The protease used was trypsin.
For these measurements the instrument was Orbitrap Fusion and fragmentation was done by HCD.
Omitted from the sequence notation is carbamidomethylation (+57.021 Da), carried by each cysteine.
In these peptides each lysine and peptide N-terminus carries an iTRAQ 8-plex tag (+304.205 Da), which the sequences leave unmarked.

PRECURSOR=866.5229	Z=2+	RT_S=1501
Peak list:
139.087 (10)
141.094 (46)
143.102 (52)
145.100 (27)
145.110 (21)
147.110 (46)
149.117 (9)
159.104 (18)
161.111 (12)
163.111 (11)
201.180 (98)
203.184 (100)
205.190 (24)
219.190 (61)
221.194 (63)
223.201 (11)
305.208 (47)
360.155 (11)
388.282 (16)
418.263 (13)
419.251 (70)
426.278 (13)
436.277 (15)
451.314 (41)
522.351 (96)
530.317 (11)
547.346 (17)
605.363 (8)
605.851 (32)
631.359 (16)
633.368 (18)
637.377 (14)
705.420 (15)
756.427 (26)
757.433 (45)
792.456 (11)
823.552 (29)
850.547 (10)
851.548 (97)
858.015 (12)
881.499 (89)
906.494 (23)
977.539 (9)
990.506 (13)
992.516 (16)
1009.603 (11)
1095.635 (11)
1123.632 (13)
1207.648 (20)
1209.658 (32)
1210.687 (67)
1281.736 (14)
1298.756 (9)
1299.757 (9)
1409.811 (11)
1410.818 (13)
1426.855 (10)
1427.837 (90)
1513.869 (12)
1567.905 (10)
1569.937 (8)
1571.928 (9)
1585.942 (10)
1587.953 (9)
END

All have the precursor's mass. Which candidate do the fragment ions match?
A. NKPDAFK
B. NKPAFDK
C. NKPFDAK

C, namely NKPFDAK. Ion matches (b and y): 5 for A, 5 for B and 9 for C.

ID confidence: good
Fragment assignments:
| m/z | ion |
|---|---|
| 305.208 | whole tag |
| 360.155 | int. PFD |
| 419.251 | b1 |
| 451.314 | y1 |
| 522.351 | y2 |
| 605.851 | b5^2 |
| 637.377 | y3 |
| 823.552 | a2 |
| 851.548 | b2 |
| 858.015 | precursor-NH3^2 |
| 881.499 | y5 |
| 1210.687 | b5 |
| 1281.736 | b6 |